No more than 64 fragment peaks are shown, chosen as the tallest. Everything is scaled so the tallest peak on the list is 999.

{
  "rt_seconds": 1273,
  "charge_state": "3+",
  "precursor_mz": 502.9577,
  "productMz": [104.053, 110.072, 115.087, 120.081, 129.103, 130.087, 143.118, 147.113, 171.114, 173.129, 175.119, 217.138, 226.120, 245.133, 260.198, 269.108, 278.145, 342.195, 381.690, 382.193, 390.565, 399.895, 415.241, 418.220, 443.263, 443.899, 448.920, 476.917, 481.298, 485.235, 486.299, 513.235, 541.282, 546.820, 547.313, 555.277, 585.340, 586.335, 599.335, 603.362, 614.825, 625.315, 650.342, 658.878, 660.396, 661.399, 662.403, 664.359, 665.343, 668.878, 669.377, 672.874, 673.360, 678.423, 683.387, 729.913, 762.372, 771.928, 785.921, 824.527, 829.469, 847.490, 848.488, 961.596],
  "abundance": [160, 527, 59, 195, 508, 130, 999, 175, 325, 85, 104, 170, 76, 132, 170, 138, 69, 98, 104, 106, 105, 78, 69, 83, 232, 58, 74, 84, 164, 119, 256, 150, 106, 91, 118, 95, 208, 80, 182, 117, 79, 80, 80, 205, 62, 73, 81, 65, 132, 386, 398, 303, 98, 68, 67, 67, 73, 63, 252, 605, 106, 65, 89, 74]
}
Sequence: AVMLMHPIKPELK (prob. 0.99)
Modified residues: none | Mass error: +3.4 ppm | Intensity explained: 59% | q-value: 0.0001 | Source protein: Methyl-accepting chemotaxis sensory transducer with Cache sensor (SAMN02745219_02457, A0A1M6IZA0) | Location: 115-127 | Precursor neutral mass: 1505.851 Da | Order not shown by the fragments: A1-V2, P7-K9, P10-E11
Annotated peaks:
ion	m/z
M immonium	104.053
H immonium	110.072
y1-H2O	129.103
y1-NH3	130.087
a2	143.118
y1	147.113
b2	171.114
int. ML-CO	217.138
int. ML	245.133
y2	260.198
int. MH	269.108
b7-H2O++	381.690
int. LMH	382.193
b4	415.241
y8++	481.298
y4	486.299
int. MLMH	513.235
y9++	546.820
y10++	603.362
y11++	668.878
y11++ M+1	669.377
int. PIKPEL	678.423
b7-H2O	762.372
y7	824.527
y8	961.596

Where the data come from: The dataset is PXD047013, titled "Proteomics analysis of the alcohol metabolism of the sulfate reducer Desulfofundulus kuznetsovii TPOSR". In terms of species, the sample is from Desulfofundulus sp. TPOSR. Experimental condition: strain: TPOSR (DSM 110707); genome: GCF_011393055.1; material: cells; treatment: lactate (20 mM) as electron donor; time: mid-exponential phase. Enzyme used for proteolysis: trypsin. Recorded with HCD fragmentation (instrument: Orbitrap Exploris 480).